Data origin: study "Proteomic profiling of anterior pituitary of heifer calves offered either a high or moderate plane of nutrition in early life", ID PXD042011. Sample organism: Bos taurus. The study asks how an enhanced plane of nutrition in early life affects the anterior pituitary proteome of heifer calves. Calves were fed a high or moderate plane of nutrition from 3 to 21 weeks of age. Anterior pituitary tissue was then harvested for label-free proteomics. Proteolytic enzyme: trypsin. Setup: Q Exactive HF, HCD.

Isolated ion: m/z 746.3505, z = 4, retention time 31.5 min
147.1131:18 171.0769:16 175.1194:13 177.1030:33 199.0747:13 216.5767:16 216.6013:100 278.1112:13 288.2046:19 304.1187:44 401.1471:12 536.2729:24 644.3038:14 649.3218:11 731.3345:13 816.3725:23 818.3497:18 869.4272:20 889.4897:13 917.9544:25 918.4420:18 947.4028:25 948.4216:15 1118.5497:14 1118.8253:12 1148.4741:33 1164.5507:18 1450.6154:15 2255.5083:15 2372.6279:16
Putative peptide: VDRADSSSEGGSPPTDYVTLHQEHELR (confidence 0.90)
Molecular formula: C124H192N38O48; Theoretical neutral mass: 2981.3751 Da; Precursor error: -0.7 ppm
Assigned peaks:
147.1131 18 ?
171.0769 16 ?
175.1194 13 y1
177.1030 33 b3-H2O^2
199.0747 13 ?
216.5767 16 ?
216.6013 100 ?
278.1112 13 ?
288.2046 19 y2
304.1187 44 ?
401.1471 12 ?
536.2729 24 ?
644.3038 14 b6
649.3218 11 ?
731.3345 13 b7
816.3725 23 ?
818.3497 18 b8
869.4272 20 y14^2
889.4897 13 ?
917.9544 25 y15^2
918.4420 18 ?
947.4028 25 b9
948.4216 15 ?
1118.5497 14 ?
1118.8253 12 ?
1148.4741 33 b12
1164.5507 18 ?
1450.6154 15 ?
2255.5083 15 ?
2372.6279 16 ?